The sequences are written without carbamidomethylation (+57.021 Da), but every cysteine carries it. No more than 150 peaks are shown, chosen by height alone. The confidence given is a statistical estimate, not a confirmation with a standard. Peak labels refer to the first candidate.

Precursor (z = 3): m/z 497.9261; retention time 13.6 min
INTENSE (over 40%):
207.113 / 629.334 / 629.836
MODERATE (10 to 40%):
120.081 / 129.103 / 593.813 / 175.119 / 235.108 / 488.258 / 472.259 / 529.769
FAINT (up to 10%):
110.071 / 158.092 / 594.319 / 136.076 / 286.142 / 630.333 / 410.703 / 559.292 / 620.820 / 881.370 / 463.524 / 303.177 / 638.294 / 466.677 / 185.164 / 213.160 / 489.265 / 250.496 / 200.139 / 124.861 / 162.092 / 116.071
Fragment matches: 175.119: y1, 303.177: y3, 488.258: y5, 559.292: y6, 472.259: y9^2, 529.769: y10^2, 593.813: y11^2, 629.334: y12^2, 235.108: b2, 410.703: b7^2, 158.092: y1-NH3, 620.820: y12-NH3^2, 207.113: a2, 200.139: int(AK), 120.081: F immonium, 489.265: y5+i, 594.319: y11^2+i, 629.836: y12^2+i, 630.333: y12^2+2i
Best candidate: SFAKDRDLAANAGR [very high]
PTMs: none
Formula: C62H102N22O21
Error: -1.7 ppm
Explained intensity: 81%
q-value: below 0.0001
Protein: General stress protein GsiB (CCNA_01236, A0A0H3C7G4)
Protein's organism: Caulobacter vibrioides

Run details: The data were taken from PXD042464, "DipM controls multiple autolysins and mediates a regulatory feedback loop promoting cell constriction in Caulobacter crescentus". Organism of origin: Caulobacter vibrioides. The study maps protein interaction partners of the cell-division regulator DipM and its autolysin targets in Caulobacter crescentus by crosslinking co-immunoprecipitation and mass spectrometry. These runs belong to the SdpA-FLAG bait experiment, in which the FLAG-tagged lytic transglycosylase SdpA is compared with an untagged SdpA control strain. Sample conditions: strain: NA1000 derivative; material: cells; extract: anti-FLAG co-immunoprecipitation after formaldehyde crosslinking. Digest: trypsin. Instrument: Q Exactive Plus (fragmentation by HCD).